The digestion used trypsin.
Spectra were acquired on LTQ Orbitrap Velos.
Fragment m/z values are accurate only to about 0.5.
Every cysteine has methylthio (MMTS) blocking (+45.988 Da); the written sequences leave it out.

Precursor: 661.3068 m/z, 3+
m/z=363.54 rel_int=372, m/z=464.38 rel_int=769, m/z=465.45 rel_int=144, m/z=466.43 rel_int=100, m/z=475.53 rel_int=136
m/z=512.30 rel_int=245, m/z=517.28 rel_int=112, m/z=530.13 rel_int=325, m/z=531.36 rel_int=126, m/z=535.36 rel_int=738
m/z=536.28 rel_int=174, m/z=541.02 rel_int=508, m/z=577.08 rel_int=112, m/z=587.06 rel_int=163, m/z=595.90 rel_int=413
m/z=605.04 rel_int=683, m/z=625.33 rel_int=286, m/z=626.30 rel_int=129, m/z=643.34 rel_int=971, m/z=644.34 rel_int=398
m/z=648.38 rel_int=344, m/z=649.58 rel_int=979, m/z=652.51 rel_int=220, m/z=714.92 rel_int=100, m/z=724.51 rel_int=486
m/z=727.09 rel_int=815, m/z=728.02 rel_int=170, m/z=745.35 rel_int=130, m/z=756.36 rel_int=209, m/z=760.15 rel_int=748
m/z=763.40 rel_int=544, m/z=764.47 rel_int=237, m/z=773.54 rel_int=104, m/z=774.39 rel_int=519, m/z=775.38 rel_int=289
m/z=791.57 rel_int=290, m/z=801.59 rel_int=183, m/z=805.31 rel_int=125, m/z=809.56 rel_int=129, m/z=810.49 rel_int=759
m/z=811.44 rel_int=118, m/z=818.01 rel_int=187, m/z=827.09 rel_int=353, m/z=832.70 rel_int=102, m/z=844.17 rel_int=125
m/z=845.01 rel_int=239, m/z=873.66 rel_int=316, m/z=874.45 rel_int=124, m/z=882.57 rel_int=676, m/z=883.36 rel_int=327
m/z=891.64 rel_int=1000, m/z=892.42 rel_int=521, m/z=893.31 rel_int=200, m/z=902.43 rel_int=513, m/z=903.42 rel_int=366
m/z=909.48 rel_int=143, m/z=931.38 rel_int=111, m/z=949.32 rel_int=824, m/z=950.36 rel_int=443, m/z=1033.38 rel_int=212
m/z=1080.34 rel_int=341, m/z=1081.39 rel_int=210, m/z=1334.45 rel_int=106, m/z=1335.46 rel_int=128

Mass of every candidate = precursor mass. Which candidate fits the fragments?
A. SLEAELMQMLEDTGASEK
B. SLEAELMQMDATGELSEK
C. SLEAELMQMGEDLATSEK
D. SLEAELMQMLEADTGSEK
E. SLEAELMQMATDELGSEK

C. Ion types: b and y; matched: 15 for A, 16 for B, 21 for C, 15 for D and 15 for E.

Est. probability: 0.99
Ion assignments: 464.38 y4 | 465.45 y4 M+1 | 475.53 y9++ | 512.30 b5-H2O | 517.28 b9++ or y5-H2O | 530.13 b5 | 535.36 y5 | 536.28 y5 M+1 | 541.02 y10++ | 605.04 y11++ | 625.33 b6-H2O | 626.30 b6-H2O M+1 | 643.34 b6 | 644.34 b6 M+1 | 648.38 y6 | 724.51 b13++ | 727.09 y13++ | 745.35 y7-H2O | 756.36 b7-H2O | 760.15 b14++ | 763.40 y7 | 764.47 y7 M+1 | 774.39 b7 | 775.38 b7 M+1 | 791.57 y14++ | 801.59 b15-H2O++ | 810.49 b15++ | 818.01 y15-H2O++ | 827.09 y15++ | 845.01 b16-H2O++ | 891.64 y16++ | 892.42 y8 | 893.31 y8 M+1 | 902.43 b8 | 903.42 b8 M+1 | 909.48 b17-H2O++ | 949.32 y9 | 950.36 y9 M+1 | 1033.38 b9 | 1334.45 b12